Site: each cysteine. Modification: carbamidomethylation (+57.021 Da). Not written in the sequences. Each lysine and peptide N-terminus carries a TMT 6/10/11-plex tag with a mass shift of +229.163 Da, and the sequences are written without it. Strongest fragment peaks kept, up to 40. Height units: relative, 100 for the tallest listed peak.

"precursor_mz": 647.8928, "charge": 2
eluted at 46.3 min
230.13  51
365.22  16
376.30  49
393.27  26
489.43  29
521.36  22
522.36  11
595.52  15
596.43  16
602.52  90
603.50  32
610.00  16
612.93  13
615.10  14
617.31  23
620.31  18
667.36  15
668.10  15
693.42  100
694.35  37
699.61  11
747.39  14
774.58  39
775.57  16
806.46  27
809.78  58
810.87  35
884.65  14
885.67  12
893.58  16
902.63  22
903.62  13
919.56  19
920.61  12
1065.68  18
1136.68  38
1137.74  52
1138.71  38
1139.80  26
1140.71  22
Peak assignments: 376.30 [y1], 489.43 [y2], 602.52 [y3], 774.58 [y5], 902.63 [y6], 393.27 [b1], 521.36 [b2], 693.42 [b4], 806.46 [b5], 919.56 [b6], 699.61 [y4-H2O], 884.65 [y6-H2O], 365.22 [a1], 603.50 [y3 isotope], 694.35 [b4 isotope], 775.57 [y5 isotope], 903.62 [y6 isotope], 920.61 [b6 isotope]
Suggested sequence: YQGDILK [almost certain, 99%]
Modifications: only the fixed ones
Theoretical neutral mass: 1293.7698 Da
Error: +0.9 ppm
Share of listed intensity explained: 52%
Bond coverage: 5 of 6
Organism: Pelagomonas calceolata
Neutral mass: 1293.771 Da
Order not fixed by the main ion series: G3-D4

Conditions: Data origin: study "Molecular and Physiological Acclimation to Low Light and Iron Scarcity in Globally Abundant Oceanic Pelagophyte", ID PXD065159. Sampled organism(s): Pelagomonas calceolata. Recorded for this sample: strain: CCMP1756; material: cells; medium: Aquil synthetic seawater; mixed conditions: iron replete, deplete and resupply at high and low light, day and night, plus pooled reference; fraction: 9. Digestion of the proteins employed trypsin. Peptides were fragmented with CID and the spectra were recorded on LTQ Orbitrap Velos. Expect fragment mass errors of up to 0.5 m/z.